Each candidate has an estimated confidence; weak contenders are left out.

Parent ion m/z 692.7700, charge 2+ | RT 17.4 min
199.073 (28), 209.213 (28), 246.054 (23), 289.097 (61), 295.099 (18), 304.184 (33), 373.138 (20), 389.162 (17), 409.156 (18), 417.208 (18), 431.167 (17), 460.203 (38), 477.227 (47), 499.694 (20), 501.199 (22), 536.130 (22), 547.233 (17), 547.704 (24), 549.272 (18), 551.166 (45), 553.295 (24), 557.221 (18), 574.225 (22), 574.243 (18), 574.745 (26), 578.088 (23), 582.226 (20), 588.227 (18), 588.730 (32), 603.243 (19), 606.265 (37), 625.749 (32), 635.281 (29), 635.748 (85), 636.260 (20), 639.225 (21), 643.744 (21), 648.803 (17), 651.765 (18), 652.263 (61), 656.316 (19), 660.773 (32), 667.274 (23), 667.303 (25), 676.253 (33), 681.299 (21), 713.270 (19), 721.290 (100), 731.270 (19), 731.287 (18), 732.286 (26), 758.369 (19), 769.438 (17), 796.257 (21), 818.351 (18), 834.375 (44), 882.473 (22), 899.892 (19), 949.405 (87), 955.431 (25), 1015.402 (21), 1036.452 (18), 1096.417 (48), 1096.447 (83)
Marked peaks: y(3)+ at 477.227, y(4)+ at 606.265, y(5)+ at 721.290, y(6)+ at 834.375, y(7)+ at 949.405, y(8)+ at 1096.447, y(9)++ at 635.748, b(2)+ at 289.097, b(4)+ at 551.166, y(3)-NH3+ at 460.203, precursor-CH4SO++ at 660.773
Ranked matches: {"NC[Propionamide]M[Oxidation]DIDEC[Propionamide]QR": "high"}
Modified residues: propionamide on C2, oxidation on M3 and propionamide on C8
Monoisotopic mass: 1383.5217 Da
Share of listed intensity explained: 35%
Bonds covered: 7 of 9
From protein: Fibrillin-1 (FBN1, P35555)
Organism: Homo sapiens
Order not shown by the fragments: C8-R10

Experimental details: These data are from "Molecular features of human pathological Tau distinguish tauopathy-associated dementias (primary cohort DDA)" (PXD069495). Biological source: Homo sapiens. Digestion: trypsin. These spectra were measured on timsTOF Pro.